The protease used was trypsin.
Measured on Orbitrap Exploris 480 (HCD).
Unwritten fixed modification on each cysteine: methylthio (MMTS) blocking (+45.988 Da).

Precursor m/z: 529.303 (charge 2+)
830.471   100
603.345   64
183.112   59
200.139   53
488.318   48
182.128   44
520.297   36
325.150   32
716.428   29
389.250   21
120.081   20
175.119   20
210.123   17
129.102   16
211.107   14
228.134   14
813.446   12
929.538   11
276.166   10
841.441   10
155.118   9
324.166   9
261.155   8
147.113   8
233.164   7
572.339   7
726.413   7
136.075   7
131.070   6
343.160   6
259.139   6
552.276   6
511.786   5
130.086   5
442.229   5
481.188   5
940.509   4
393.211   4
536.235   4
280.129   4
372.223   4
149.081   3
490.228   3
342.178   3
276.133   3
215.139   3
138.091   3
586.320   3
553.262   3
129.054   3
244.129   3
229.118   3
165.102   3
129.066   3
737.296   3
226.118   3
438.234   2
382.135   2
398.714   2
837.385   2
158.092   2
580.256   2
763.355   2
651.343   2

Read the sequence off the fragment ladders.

Precursor record: m/z 529.303 | charge 2+ | neutral mass 1056.591 Da.

Here is the y series, read from the C-terminus and starting from water plus a proton (19.018):
y1 175.119: +156.101 = R
y2 276.166: +101.047 = T
y3 389.250: +113.084 = L/I
y4 488.318: +99.068 = V
y5 603.345: +115.027 = D
y6 716.428: +113.083 = L/I
y7 830.471: +114.043 = N
y8 929.538: +99.067 = V
Step from the last y ion to MH+: 128.06 = Q

Here is the b series, read from the N-terminus and starting from a proton (1.007):
b2 228.134: +227.127 = a gap (could be A + R, or L/I + N, or Q + V, in either order)
b3 342.178: +114.044 = N

The matched peptide is QVNLDVLTR, calculated mass 1056.593 Da. The masses do not tell L from I, so that choice is not read from the ladders.

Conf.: high
Ion assignments: [(175.119, "y1+ +R"), (276.166, "y2+ +T"), (389.250, "y3+ +L"), (488.318, "y4+ +V"), (603.345, "y5+ +D"), (716.428, "y6+ +L"), (830.471, "y7+ +N"), (929.538, "y8+ +V"), (228.134, "b2+ +QV"), (342.178, "b3+ +N"), (158.092, "y1-NH3+"), (259.139, "y2-NH3+"), (372.223, "y3-NH3+"), (586.320, "y5-NH3+"), (813.446, "y7-NH3+"), (210.123, "b2-H2O+"), (211.107, "b2-NH3+"), (324.166, "b3-H2O+"), (325.150, "b3-NH3+"), (438.234, "b4-NH3+"), (552.276, "b5-H2O+"), (553.262, "b5-NH3+"), (651.343, "b6-H2O+"), (200.139, "a2+"), (520.297, "prec-H2O++"), (215.139, "int(LT)"), (229.118, "int(LD)"), (343.160, "int(NLD)"), (442.229, "int(VNLD)")]